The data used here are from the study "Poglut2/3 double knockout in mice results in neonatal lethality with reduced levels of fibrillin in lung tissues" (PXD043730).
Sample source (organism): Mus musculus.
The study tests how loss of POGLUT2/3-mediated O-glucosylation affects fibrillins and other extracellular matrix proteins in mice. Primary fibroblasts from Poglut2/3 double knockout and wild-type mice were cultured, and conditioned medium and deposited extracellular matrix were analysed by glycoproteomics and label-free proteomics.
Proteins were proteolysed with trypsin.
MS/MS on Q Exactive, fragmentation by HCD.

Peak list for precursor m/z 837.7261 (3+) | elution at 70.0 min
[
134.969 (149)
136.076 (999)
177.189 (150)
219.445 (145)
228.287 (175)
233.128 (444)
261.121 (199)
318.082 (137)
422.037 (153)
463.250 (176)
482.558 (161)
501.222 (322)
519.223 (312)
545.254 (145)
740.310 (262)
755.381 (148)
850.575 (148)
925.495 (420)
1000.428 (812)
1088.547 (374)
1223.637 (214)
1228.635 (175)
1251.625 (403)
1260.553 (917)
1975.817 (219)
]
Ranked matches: {"RVC[Carbamidomethyl]EPLLGYYPYPYC[Carbamidomethyl]YQGGR": 0.90}
Modified residues: carbamidomethylation on C3 and carbamidomethylation on C15
Matched intensity: 68%
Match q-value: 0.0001
From protein: Tenomodulin (Tnmd, Q9EP64)
Residues: 278-297
Taxon: Mus musculus
Observed mass: 2510.156 Da
Residues whose order the peaks leave open: R1-E4, P5-L6, L7-G8, P11-Y12, P13-Y14, C15-R20
Ion assignments: 740.310 [y6], 1000.428 [y8], 1260.553 [y10], 545.254 [b4], 755.381 [b6], 925.495 [b8], 463.250 [b8^2], 1088.547 [b9], 1251.625 [b10], 233.128 [YP-CO internal], 261.121 [YP internal], 136.076 [Imm-Y]